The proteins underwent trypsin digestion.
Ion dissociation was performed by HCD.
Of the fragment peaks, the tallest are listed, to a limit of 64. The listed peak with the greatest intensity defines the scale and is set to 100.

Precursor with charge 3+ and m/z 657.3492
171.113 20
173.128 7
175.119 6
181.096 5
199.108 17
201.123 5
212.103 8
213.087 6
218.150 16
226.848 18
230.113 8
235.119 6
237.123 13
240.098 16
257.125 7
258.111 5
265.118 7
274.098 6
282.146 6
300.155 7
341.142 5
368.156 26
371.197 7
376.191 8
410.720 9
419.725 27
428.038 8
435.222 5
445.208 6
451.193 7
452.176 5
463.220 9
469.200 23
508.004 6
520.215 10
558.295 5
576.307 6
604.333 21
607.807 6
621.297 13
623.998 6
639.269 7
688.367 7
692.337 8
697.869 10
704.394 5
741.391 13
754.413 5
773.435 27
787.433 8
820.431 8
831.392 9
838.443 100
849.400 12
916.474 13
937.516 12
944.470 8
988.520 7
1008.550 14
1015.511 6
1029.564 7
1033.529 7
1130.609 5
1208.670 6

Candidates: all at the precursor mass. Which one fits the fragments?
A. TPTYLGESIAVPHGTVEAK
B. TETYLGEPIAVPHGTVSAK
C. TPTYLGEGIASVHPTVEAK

A = TPTYLGESIAVPHGTVEAK.

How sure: 0.99
Labelled peaks: a2 at 171.113; b2-18 at 181.096; b2 at 199.108; y2-17 at 201.123; y2 at 218.150; internal-PH at 235.119; internal-TY-28 at 237.123; internal-TY at 265.118; b3-18 at 282.146; b3 at 300.155; y7(2+) at 371.197; y8-18(2+) at 410.720; y8(2+) at 419.725; a4 at 435.222; b4-18 at 445.208; b4 at 463.220; b5-18 at 558.295; b5 at 576.307; y6 at 604.333; internal-PHGTVE at 621.297; y14(2+) at 697.869; y7 at 741.391; y15(2+) at 754.413; y8-18 at 820.431; b8-18 at 831.392; y8 at 838.443; b8 at 849.400; y9 at 937.516; b9-18 at 944.470; y10 at 1008.550; b10-18 at 1015.511; b10 at 1033.529; y12 at 1208.670